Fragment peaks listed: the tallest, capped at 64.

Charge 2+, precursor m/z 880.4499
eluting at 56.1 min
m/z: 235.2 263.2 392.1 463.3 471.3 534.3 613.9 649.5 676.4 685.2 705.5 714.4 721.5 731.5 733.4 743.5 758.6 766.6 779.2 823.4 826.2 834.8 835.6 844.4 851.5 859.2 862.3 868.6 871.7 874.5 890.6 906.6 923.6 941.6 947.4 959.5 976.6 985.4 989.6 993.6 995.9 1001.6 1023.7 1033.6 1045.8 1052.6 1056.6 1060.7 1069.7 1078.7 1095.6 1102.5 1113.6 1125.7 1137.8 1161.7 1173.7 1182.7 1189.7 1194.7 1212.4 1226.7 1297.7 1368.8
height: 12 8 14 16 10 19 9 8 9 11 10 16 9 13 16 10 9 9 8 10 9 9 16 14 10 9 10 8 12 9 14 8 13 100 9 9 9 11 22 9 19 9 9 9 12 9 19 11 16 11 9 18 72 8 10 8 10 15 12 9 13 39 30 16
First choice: DFEAALGDPIGLEKER
Match confidence: confident
Lower-ranked matches: none
Molecular formula: C77H122N20O27 | Calculated monoisotopic mass: 1758.8788 Da | Error: +3.6 ppm | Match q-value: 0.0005 | Protein match: Sorbin and SH3 domain-containing protein 1 isoform X1 (SORBS1, A0ABM5FZZ8) | Organism: Pogona vitticeps | Neutral mass: 1758.885 Da | Order not fixed by the main ion series: D1-F2, P9-I10, G11-R16
Assigned peaks: 235.2 a2; 263.2 b2; 392.1 b3; 463.3 b4; 534.3 b5; 613.9 y11++; 649.5 y12++; 676.4 a7; 685.2 y13++; 714.4 y6-NH3; 731.5 y6; 871.7 p-H2O++; 923.6 y8-H2O; 941.6 y8; 1001.6 a10; 1056.6 y9; 1113.6 y10; 1226.7 y11; 1297.7 y12; 1368.8 y13

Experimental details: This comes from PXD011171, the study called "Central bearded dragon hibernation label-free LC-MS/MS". Sample origin: Pogona vitticeps. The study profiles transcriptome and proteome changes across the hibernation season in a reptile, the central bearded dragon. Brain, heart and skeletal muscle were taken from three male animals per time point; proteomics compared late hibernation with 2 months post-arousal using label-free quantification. enzyme=trypsin. Acquired on Orbitrap Fusion Lumos. MS2 resolution: low (0.5 m/z tolerance).